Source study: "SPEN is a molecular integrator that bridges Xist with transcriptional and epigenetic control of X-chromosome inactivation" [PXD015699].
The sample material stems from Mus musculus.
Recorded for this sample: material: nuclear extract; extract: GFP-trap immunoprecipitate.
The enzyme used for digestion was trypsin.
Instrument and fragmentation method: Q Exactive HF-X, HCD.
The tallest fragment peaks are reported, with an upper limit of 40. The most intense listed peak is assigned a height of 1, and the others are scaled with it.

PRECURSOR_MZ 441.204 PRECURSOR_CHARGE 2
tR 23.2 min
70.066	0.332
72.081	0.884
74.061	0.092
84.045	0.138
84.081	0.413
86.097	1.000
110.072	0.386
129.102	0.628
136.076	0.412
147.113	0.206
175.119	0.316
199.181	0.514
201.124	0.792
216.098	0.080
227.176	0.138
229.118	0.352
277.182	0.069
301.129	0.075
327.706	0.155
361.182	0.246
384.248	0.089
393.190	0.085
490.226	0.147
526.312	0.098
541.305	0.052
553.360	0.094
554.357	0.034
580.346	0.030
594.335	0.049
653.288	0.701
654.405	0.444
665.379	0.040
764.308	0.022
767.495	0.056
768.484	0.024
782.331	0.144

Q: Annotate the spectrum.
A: {"y1": 175.119, "y3": 361.182, "y4": 490.226, "y5": 653.288, "y6": 782.331, "b2": 229.118, "a2": 201.124, "immonium V": 72.081, "immonium E-H2O": 84.045, "immonium Y": 136.076}

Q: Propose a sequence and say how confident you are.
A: VEYEGER
Chance of being right: 99%

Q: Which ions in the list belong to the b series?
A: b2.

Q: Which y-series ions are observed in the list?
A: y1, y3, y4, y5 and y6.